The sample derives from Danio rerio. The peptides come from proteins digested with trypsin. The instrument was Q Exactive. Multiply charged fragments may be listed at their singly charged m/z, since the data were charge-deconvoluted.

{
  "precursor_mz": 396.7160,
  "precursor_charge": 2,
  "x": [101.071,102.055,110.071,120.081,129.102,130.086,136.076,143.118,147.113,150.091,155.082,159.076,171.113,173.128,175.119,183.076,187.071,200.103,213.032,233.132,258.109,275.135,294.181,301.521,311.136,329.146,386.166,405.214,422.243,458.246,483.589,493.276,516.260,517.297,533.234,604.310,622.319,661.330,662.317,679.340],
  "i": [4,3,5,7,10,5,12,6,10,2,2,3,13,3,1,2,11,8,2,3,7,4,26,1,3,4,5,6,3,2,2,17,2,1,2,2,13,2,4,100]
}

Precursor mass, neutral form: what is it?
Neutral mass = 2 × (m/z − 1.00728) = 791.417 Da.

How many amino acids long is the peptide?
A total of 7 residues.

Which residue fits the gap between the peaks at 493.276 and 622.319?
Observed 129.043, residue mass 129.043, matched to glutamate (E).

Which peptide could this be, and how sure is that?
IGEAQFK
Estimated confidence: 99%
Alternative assignments: nothing close

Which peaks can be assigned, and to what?
immonium Q = 101.071 | immonium E = 102.055 | immonium F = 120.081 | y1-H2O = 129.102 | y1-NH3 = 130.086 | a2 = 143.118 | y1 = 147.113 | GE-CO internal = 159.076 | b2 = 171.113 | GE internal = 187.071 | AQ internal = 200.103 | GEA internal = 258.109 | y2 = 294.181 | EAQ-H2O internal = 311.136 | EAQ internal = 329.146 | GEAQ internal = 386.166 | y3-NH3 = 405.214 | y3 = 422.243 | y4 = 493.276 | y5-H2O = 604.310 | y5 = 622.319 | y6-H2O = 661.330 | y6-NH3 = 662.317 | y6 = 679.340

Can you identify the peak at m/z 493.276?
The ion observed at m/z 493.276 is y4. It represents the last 4 residues (AQFK), charge 1+.